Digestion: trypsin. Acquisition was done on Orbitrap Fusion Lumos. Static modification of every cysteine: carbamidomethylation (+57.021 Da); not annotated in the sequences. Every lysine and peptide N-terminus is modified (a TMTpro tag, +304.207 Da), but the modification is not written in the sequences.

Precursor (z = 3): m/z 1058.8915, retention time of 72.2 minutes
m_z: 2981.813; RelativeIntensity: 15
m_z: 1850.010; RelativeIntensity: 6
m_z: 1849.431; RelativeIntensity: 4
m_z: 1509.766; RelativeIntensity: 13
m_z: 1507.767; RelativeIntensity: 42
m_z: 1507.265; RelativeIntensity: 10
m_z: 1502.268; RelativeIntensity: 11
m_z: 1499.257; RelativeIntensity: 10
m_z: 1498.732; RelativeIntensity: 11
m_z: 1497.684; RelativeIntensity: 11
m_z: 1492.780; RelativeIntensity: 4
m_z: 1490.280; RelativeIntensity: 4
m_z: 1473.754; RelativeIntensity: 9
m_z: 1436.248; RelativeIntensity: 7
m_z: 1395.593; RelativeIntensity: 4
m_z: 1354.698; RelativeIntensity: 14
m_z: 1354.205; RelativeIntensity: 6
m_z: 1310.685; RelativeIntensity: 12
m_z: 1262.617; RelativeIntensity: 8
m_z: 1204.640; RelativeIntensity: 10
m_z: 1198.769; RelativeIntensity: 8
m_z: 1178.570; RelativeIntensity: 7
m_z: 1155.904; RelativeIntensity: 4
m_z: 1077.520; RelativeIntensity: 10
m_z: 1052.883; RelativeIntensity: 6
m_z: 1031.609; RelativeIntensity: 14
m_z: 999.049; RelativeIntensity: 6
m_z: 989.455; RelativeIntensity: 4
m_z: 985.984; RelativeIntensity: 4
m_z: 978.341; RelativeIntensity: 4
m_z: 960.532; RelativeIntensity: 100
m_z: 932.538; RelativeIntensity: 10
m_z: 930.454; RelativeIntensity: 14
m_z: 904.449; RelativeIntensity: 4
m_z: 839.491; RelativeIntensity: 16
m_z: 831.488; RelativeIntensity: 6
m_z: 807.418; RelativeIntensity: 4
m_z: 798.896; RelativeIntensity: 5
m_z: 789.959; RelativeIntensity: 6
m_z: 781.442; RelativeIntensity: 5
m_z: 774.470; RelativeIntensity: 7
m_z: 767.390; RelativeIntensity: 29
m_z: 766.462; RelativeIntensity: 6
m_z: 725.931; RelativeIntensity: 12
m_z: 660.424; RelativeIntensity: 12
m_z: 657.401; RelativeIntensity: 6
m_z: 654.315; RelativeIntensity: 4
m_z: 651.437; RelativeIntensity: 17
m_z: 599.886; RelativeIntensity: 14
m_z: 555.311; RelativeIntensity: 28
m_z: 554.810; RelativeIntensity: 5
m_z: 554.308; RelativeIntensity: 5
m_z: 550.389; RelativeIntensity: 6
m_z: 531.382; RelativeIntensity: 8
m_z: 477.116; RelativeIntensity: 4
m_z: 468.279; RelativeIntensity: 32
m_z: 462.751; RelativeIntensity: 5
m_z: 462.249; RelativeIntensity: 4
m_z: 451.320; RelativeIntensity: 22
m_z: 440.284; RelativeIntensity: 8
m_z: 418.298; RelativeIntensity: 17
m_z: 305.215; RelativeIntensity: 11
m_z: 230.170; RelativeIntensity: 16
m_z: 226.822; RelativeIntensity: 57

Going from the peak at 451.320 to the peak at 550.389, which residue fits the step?
Observed difference: 99.069. Matching residue: valine (V). Residue mass: 99.068.

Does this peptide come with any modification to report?
No, nothing to report.

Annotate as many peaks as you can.
intact tag at 305.215; a1 at 440.284; y1 at 451.320; b1 at 468.279; y2 at 550.389; b2 at 555.311; y5(2+) at 599.886; y3 at 651.437; y6(2+) at 657.401; y7(2+) at 725.931; y4 at 766.462; b4 at 767.390; y8-NH3(2+) at 781.442; y8(2+) at 789.959; y9(2+) at 839.491; b5 at 930.454; y12(2+) at 999.049; precursor-H2O(3+) at 1052.883; b6 at 1077.520; b7 at 1178.570; y5 at 1198.769; y15(2+) at 1204.640; b16(2+) at 1262.617; y17(2+) at 1310.685; y18(2+) at 1354.205; y18(2+) M+1 at 1354.698; b10 at 1497.684; y11 at 1850.010

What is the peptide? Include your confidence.
YSPDYFTFGDVQHDKDTVK
Estimated confidence: near certain

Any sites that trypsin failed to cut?
The peptide has 1, after K15.

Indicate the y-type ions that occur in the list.
y1, y2, y3, y4, y5, y6, y7, y8, y9, y11, y12, y15, y17 and y18.

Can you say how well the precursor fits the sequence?
The calculated m/z comes out at 1058.8903, for an error of +1.1 ppm.

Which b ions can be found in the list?
b1, b2, b4, b5, b6, b7, b10 and b16.